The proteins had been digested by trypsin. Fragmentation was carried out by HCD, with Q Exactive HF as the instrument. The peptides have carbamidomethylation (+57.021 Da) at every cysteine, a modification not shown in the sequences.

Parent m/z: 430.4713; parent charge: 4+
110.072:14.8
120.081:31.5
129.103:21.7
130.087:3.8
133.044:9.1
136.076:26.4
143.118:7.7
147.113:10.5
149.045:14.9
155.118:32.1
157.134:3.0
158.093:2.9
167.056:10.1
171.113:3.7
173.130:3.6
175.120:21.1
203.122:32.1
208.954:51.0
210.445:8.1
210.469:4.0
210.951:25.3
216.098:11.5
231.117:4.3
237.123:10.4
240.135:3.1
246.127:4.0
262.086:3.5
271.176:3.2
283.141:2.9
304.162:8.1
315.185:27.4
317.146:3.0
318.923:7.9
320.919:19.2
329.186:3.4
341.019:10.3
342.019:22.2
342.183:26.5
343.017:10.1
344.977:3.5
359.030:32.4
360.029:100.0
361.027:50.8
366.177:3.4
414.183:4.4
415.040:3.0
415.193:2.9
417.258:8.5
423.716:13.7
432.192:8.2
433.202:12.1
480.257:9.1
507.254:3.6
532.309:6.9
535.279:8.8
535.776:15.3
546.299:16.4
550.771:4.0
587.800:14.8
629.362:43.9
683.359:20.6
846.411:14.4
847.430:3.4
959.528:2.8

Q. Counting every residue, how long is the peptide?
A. Number of residues: 14.

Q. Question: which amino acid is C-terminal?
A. R = arginine.

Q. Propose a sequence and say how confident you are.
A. LGTCLSQLYHENKR (99%)

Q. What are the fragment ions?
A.
| m/z | ion |
|---|---|
| 175.12 | y1 |
| 417.26 | y3 |
| 546.30 | y4 |
| 683.36 | y5 |
| 342.18 | y5 2+ |
| 423.72 | y6 2+ |
| 480.26 | y7 2+ |
| 587.80 | y9 2+ |
| 171.11 | b2 |
| 432.19 | b4 |
| 158.09 | y1-NH3 |
| 535.28 | y8-H2O 2+ |
| 535.78 | y8-NH3 2+ |
| 414.18 | b4-H2O |
| 143.12 | a2 |
| 110.07 | imm H |
| 133.04 | imm C(cam) |
| 136.08 | imm Y |

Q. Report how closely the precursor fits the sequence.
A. The theoretical value, m/z 430.4715, yields a relative error of -0.5 ppm.

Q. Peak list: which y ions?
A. y1, y3, y4, y5, y6, y7 and y9.

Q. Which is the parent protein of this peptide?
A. UPF0371 protein CD630_08980 (CD630_08980, Q18A92), residues 182 to 195.

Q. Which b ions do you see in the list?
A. b2 and b4.